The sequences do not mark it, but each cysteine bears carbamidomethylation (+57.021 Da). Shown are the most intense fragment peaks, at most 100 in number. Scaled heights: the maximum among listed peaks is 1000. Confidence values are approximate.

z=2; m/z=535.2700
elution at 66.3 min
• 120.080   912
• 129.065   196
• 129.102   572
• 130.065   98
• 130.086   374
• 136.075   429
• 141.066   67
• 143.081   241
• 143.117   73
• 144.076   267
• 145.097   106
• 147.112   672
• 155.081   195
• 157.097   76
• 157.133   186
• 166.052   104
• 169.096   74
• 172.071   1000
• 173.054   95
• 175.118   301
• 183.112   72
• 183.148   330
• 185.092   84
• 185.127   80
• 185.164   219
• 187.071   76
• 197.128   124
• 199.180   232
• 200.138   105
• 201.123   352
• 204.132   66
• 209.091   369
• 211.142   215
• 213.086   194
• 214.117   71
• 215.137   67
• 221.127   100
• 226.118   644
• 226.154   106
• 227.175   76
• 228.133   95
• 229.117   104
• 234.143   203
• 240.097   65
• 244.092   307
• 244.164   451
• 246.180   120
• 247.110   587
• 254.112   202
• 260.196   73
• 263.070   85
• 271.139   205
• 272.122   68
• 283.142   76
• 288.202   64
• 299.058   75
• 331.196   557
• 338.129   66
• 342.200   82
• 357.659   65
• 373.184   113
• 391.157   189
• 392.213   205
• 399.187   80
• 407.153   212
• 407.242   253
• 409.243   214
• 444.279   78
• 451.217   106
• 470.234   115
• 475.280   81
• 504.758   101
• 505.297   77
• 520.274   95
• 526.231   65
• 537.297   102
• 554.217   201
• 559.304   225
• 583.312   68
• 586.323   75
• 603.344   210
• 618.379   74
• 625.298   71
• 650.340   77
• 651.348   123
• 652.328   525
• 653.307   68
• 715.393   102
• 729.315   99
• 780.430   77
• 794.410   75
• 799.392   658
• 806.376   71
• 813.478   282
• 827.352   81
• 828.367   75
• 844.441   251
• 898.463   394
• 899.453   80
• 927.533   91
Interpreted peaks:
- 147.112: y1
- 246.180: y2
- 409.243: y3
- 537.297: y4
- 652.328: y5
- 799.392: y6
- 898.463: y7
- 172.071: b1
- 271.139: b2
- 129.102: y1-H2O
- 130.086: y1-NH3
- 392.213: y3-NH3
- 520.274: y4-NH3
- 254.112: b2-NH3
- 144.076: a1
- 391.157: int. FDQ
- 407.153: int. DQY
- 120.080: imm. F
- 136.075: imm. Y
Likeliest peptide: (+43.01)-QVFDQYVK
ID confidence: fairly confident
Chemical formula: C49H72N12O15 | Mass error: +1.3 ppm | Explained intensity: 38% | Source protein: Transcription elongation regulator 1 (TCERG1, O14776) | Protein positions: 704-711 | Taxon: Homo sapiens | Measured neutral mass: 1068.525 Da | Residues whose order the peaks leave open: none

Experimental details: Sample origin: Homo sapiens. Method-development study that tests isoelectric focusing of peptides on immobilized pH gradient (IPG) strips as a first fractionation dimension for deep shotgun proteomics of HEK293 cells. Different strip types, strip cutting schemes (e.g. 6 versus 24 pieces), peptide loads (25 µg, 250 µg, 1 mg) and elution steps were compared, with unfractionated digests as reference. Sample conditions: run type: fraction series; strain: HEK293; material: cells; dose: 1 mg peptide; fraction: 01. Proteins were subjected to digestion with trypsin. Fragmentation: HCD.